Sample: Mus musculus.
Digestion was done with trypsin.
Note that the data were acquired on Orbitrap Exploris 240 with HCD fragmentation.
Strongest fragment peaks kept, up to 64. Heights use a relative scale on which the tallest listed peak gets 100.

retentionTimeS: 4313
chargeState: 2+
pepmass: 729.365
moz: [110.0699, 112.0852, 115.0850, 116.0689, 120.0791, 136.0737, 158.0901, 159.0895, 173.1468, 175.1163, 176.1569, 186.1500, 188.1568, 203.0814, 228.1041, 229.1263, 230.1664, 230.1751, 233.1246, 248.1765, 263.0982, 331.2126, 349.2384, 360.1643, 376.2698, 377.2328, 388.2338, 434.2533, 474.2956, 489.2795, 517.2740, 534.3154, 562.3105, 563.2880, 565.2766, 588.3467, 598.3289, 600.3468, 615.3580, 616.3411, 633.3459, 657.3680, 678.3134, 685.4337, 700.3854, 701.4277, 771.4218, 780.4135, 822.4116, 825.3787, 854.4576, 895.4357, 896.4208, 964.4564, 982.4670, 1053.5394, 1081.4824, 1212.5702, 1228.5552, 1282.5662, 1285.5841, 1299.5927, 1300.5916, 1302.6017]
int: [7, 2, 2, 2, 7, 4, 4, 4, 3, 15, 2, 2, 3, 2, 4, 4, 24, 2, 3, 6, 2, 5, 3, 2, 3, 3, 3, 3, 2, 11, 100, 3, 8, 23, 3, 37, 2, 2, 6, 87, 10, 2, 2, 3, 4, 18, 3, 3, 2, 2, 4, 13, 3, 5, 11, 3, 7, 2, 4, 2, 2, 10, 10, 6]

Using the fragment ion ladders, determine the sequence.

Converting the precursor at m/z 729.365 (2+) to neutral mass gives 1456.715 Da.

Stepping through the y ions from the C-terminus, beginning from water plus a proton (19.018):
y1 175.1163: +156.0985 = R
y 563.2880: +388.1717 = a stretch that the mass alone does not identify
y 678.3134: +115.0254 = D
y 825.3787: +147.0653 = F
y 896.4208: +71.0421 = A
What is left from the last y ion to MH+: 561.30 = a stretch that the mass alone does not identify

b series, N-terminal residue first, counted from a proton (1.007):
b1 377.2328: +376.2255 = F with the terminal +229.16
b2 434.2533: +57.0205 = G
b3 562.3105: +128.0572 = Q
b4 633.3459: +71.0354 = A
b5 780.4135: +147.0676 = F
b6 895.4357: +115.0222 = D
b7 982.4670: +87.0313 = S
b9 1212.5702: +230.1032 = a gap (could be E + T, or M + V, in either order)
Step from the last b ion to MH+ less water: 227.14 = a gap (could be A + R, or L/I + N, or Q + V, in either order)

Across the two ladders, b 1212.5702 to the complement of y 175.1163: 71.04 = A

Together the steps give (+229.16)-FGQAFDS<gap 230.1032>AR, with each open stretch written as its mass.

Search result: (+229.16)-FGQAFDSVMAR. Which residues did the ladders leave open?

230.1032: VM, 230.109 by calculation
The whole peptide comes to 1456.734 Da, against 1456.715 measured.

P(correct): 0.99
What each peak is: 112.09 is Imm-R-NH3; 120.08 is Imm-F; 158.09 is y1-NH3; 175.12 is y1; 229.13 is y2-NH3; 230.17 is tag ion; 349.24 is a1; 360.16 is y3-NH3; 377.23 is b1; 434.25 is b2; 534.32 is a3; 562.31 is b3; 563.29 is y5; 633.35 is b4; 678.31 is y6; 780.41 is b5; 825.38 is y7; 895.44 is b6; 896.42 is y8; 964.46 is b7-H2O; 982.47 is b7; 1212.57 is b9